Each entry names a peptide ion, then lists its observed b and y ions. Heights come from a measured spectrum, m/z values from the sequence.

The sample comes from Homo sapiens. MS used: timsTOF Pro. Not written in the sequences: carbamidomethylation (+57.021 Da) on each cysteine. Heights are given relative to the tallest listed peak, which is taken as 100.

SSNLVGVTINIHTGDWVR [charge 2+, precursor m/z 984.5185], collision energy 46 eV
(402.198,100) b4
(460.267,33) y3
(558.288,45) b6
(632.315,56) y5
(657.357,53) b7
(733.363,31) y6
(758.404,20) b8
(870.422,61) y7
(871.488,27) b9
(983.506,52) y8
(985.531,99) b10
(1097.549,25) y9
(1210.633,31) y10
(1235.674,46) b12
(1311.680,7) y11
(1410.749,6) y12
(1467.770,32) y13
(1566.839,7) y14

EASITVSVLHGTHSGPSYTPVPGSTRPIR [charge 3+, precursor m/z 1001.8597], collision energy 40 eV
(502.251,70) b5
(540.320,94) y10(2+)
(601.319,43) b6
(836.444,87) y16(2+)
(984.008,100) y19(2+)
(1202.130,56) y23(2+)
(1251.664,51) y24(2+)
(1302.188,50) y25(2+)

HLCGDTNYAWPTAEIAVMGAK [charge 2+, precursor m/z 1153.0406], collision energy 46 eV
(505.280,67) y5
(583.229,64) b5
(684.277,100) b6
(689.401,76) y7
(818.444,39) y8
(961.383,91) b8
(1032.420,66) b9
(1087.582,64) y11
(1218.500,84) b10

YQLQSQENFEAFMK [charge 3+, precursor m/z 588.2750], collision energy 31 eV
(278.153,100) y2
(292.129,27) b2
(405.213,36) b3
(425.222,40) y3
(496.259,32) y4
(533.272,35) b4
(620.304,29) b5
(625.301,17) y5
(748.362,15) b6
(772.370,68) y6
(886.413,15) y7
(1015.455,34) y8

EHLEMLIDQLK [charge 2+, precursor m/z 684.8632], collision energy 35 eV
(503.282,83) y4
(509.235,95) b4
(616.366,57) y5
(753.360,65) b6
(860.491,53) y7
(866.444,61) b7
(981.471,44) b8
(989.534,100) y8
(1102.618,78) y9

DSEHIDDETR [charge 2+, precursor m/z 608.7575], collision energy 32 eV
(332.109,49) b3
(405.209,68) y3
(469.168,89) b4
(520.236,100) y4
(582.252,69) b5
(635.263,94) y5
(748.347,70) y6
(812.306,59) b7
(885.406,71) y7
(941.348,33) b8

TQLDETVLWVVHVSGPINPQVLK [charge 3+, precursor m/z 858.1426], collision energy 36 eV
(584.377,75) y5
(587.267,61) b5
(694.406,71) y13(2+)
(711.375,67) b12(2+)
(743.941,60) y14(2+)
(787.383,65) b7
(836.980,76) y15(2+)
(893.522,76) y16(2+)
(938.004,43) b17(2+)
(943.057,66) y17(2+)
(993.580,79) y18(2+)
(1052.610,64) y10
(1058.102,100) y19(2+)
(1086.547,30) b9
(1115.615,20) y20(2+)
(1172.157,48) y21(2+)

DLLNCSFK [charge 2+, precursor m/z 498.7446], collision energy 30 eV
(229.118,21) b2
(294.181,52) y2
(342.202,43) b3
(381.213,45) y3
(541.244,42) y4
(655.287,59) y5
(768.371,100) y6

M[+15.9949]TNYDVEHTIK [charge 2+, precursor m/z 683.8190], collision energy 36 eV
(498.303,79) y4
(526.197,77) b4
(627.346,95) y5
(641.224,41) b5
(726.414,46) y6
(841.441,56) y7
(869.335,69) b7
(1004.505,10) y8
(1006.393,39) b8
(1107.441,100) b9
(1118.548,51) y9